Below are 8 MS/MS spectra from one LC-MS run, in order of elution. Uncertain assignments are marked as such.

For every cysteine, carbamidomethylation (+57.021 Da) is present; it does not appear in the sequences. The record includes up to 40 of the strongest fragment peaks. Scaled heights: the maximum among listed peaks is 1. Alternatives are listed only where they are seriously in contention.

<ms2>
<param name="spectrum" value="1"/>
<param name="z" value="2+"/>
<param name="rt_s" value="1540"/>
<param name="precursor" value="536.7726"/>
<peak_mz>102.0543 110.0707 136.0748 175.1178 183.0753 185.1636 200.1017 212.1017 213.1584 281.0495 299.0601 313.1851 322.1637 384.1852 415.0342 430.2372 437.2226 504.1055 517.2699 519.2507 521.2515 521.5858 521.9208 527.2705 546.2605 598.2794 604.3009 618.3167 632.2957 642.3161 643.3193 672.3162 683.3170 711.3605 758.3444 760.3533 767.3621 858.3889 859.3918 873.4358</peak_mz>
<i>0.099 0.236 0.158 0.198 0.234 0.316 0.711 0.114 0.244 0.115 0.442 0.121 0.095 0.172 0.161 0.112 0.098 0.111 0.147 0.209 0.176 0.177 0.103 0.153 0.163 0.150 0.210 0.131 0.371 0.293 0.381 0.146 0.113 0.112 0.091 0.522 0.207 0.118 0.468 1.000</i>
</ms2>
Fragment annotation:
175.1178 y1
517.2699 y4
632.2957 y5
760.3533 y6
873.4358 y7
437.2226 y7++
200.1017 b2
313.1851 b3
183.0753 b2-NH3
Assignment: AQLQDLNDR (secure, 99%)
Cleavages seen: 5 of 8 | Source protein: Neurofilament light polypeptide (NEFL, P07196) | Observed mass: 1071.531 Da

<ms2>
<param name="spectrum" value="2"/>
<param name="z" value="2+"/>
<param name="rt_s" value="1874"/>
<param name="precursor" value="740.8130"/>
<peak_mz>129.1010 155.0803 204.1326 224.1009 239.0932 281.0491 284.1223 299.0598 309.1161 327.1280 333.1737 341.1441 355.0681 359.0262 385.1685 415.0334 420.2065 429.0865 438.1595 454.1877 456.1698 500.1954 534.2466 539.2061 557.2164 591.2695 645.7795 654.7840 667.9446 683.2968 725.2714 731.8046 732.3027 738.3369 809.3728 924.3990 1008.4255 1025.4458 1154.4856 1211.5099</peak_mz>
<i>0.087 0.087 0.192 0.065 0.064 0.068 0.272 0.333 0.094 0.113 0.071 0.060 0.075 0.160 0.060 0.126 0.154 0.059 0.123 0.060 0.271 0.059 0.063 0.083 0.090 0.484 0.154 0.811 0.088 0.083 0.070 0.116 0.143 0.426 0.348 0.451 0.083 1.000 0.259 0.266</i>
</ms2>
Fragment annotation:
204.1326 y2
333.1737 y3
420.2065 y4
534.2466 y5
591.2695 y6
738.3369 y7
809.3728 y8
924.3990 y9
1025.4458 y10
1154.4856 y11
1211.5099 y12
654.7840 y13++
683.2968 y14++
327.1280 b4
456.1698 b5
557.2164 b6
129.1010 y1-H2O
454.1877 y9-NH3++
1008.4255 y10-NH3
645.7795 y13-H2O++
309.1161 b4-H2O
438.1595 b5-H2O
539.2061 b6-H2O
725.2714 b8-H2O
731.8046 precursor-H2O++
155.0803 GP internal
284.1223 PGE internal
341.1441 GPGE internal
385.1685 PGET internal
500.1954 PGETD internal
732.3027 precursor-H2O++ isotope
Assignment: DGPGETDAFGNSEGK (secure, 99%)
Cleavages seen: 13 of 14 | Source protein: Glutaminase kidney isoform, mitochondrial (GLS, O94925) | Observed mass: 1479.611 Da

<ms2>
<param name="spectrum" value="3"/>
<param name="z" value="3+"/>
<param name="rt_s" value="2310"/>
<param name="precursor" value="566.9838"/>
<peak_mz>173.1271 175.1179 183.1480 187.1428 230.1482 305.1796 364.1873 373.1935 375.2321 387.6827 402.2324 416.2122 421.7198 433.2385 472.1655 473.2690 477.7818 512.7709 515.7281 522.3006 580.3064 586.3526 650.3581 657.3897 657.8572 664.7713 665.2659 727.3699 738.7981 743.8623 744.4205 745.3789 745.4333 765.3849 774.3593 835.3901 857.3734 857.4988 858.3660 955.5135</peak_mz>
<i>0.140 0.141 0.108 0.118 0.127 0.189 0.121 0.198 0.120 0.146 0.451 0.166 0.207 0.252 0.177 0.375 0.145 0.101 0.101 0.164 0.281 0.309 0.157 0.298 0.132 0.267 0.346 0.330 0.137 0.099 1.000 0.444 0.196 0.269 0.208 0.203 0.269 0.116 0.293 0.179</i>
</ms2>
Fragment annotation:
305.1796 y3
402.2324 y4
473.2690 y5
586.3526 y6
657.3897 y7
744.4205 y8
857.4988 y9
477.7818 y10++
230.1482 b2
745.3789 b7
373.1935 b7++
421.7198 b8++
955.5135 b9
727.3699 b7-H2O
364.1873 b7-H2O++
512.7709 b10-H2O++
416.2122 TVQS internal
Assignment: KTVQSNSPISALAPTGK (secure, 99%)
Cleavages seen: 9 of 16 | Source protein: Vesicle-associated membrane protein-associated protein B/C (VAPB, O95292) | Observed mass: 1697.930 Da

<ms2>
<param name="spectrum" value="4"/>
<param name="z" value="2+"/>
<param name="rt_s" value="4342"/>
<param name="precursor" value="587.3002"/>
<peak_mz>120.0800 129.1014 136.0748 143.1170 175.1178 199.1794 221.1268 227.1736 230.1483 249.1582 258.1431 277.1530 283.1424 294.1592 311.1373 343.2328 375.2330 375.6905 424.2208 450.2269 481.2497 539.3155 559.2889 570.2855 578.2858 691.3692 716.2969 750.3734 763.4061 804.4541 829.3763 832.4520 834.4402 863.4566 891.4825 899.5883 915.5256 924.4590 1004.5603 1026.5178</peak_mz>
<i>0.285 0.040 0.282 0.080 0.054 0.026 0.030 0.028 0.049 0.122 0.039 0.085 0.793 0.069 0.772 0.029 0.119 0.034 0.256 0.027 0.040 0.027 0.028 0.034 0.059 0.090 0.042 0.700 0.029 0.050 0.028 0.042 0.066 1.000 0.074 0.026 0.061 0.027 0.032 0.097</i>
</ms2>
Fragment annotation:
175.1178 y1
375.2330 y3
294.1592 y5++
750.3734 y6
375.6905 y6++
863.4566 y7
1026.5178 y8
311.1373 b2
424.2208 b3
570.2855 y5-NH3
283.1424 a2
578.2858 precursor-H2O++
249.1582 YL-CO internal
277.1530 YL internal
120.0800 F immonium
136.0748 Y immonium
Assignment: FYLYPDLSR (secure, 99%)
Cleavages seen: 6 of 8 | Source protein: Sodium- and chloride-dependent GABA transporter 3 (SLC6A11, P48066) | Observed mass: 1172.586 Da
Probably co-isolated: GILSLIQSSTR (2+, m/z 587.84): y4 450.2269, y6 691.3692, y7 804.4541, y8 891.4825

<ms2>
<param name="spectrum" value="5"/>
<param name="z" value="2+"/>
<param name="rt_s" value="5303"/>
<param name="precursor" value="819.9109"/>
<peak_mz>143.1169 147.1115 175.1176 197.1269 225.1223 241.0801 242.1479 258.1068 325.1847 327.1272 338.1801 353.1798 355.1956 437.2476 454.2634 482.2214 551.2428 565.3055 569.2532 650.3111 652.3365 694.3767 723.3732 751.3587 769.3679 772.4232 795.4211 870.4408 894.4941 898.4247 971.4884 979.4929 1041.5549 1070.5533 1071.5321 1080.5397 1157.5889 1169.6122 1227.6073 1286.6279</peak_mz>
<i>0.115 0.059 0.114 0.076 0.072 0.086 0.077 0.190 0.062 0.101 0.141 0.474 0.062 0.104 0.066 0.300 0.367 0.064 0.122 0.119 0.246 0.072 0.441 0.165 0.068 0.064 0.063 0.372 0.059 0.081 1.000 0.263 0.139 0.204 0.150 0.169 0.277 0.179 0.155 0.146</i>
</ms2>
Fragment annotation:
175.1176 y1
338.1801 y2
437.2476 y3
565.3055 y4
652.3365 y5
723.3732 y6
870.4408 y7
971.4884 y8
1070.5533 y9
1157.5889 y10
1286.6279 y11
225.1223 b2
353.1798 b3
482.2214 b4
569.2532 b5
769.3679 b7
551.2428 b5-H2O
650.3111 b6-H2O
751.3587 b7-H2O
898.4247 b8-H2O
197.1269 a2
325.1847 a3
242.1479 IQ internal
258.1068 QE internal
Assignment: (pyro)-QIQESVTFASQVYR (secure, 99%)
Cleavages seen: 12 of 13 | Source protein: Ankyrin-2 (ANK2, Q01484) | Observed mass: 1637.807 Da

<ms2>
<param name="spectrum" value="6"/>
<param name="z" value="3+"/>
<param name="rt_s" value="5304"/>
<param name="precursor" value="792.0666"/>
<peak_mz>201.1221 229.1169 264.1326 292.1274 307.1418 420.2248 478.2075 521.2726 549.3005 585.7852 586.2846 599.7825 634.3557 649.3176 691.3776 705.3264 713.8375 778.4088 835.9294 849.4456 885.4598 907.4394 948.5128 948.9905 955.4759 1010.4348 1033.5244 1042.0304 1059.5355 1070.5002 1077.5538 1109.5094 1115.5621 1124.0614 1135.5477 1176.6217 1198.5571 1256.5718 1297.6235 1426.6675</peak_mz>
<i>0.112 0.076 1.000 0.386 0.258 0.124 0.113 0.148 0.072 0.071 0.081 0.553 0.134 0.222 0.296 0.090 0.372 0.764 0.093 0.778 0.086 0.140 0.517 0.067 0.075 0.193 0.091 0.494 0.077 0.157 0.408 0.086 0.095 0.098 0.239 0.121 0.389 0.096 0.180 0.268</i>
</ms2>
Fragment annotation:
1070.5002 b8
1198.5571 b9
599.7825 b9++
1297.6235 b10
649.3176 b10++
1426.6675 b11
713.8375 b11++
907.4394 b14++
1059.5355 y9-H2O
705.3264 b11-NH3++
Assignment: (ac)-EVEEIYKHQVEKMQAPAFR (uncertain, 45%); alternatively (ac)-EVEEIYKHQEVKMQAPAFR (outside chance, 25%)
Observed mass: 2373.178 Da

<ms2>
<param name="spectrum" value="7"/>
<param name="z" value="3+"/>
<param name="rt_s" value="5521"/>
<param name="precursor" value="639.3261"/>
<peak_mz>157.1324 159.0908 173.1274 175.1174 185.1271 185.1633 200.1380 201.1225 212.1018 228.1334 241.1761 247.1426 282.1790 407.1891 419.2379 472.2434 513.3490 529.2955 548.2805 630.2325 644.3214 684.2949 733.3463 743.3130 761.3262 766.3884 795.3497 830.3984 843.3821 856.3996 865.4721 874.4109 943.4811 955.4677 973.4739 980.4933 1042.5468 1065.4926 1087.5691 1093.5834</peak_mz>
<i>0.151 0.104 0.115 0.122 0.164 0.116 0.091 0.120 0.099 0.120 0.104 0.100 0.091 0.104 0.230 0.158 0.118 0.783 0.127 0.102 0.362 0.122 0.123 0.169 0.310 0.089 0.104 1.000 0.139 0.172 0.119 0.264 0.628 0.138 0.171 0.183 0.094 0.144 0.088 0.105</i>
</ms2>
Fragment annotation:
529.2955 y5
644.3214 y6
830.3984 y7
943.4811 y8
472.2434 y8++
1042.5468 y9
201.1225 b2
761.3262 b8
874.4109 b9
973.4739 b10
407.1891 y7-NH3++
282.1790 b3-H2O
743.3130 b8-H2O
856.3996 b9-H2O
955.4677 b10-H2O
173.1274 a2
159.0908 W immonium
Assignment: ISVGSDSDLVIWDPDAVK (probable, 90%)
Cleavages seen: 7 of 17 | Source protein: Dihydropyrimidinase-related protein 3 (DPYSL3, Q14195) | Observed mass: 1914.956 Da

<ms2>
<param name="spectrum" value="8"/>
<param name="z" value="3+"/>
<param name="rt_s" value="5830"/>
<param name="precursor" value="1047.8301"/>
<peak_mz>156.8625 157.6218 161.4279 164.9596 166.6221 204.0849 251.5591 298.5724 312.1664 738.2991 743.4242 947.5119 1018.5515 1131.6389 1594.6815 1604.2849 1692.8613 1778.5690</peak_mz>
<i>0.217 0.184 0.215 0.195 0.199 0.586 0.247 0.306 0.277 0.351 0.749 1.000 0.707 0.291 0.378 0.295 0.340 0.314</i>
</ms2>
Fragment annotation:
743.4242 y7
947.5119 y9
1018.5515 y10
1131.6389 y11
738.2991 b8
1594.6815 b16
Assignment: NAPPGGDEPLAETESESEAELAGFSPVVDVK (uncertain, 60%)
Observed mass: 3140.468 Da

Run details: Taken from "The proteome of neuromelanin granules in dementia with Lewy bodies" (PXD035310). Species: Homo sapiens. Exploratory study of the proteome of neuromelanin granules and the surrounding substantia nigra tissue, isolated by laser microdissection from post-mortem brains of dementia with Lewy bodies cases and healthy controls. Global label-free data-dependent proteomics was validated by targeted parallel reaction monitoring. Peptides were generated by digestion with trypsin. Instrument: Orbitrap Fusion Lumos; fragmentation: HCD.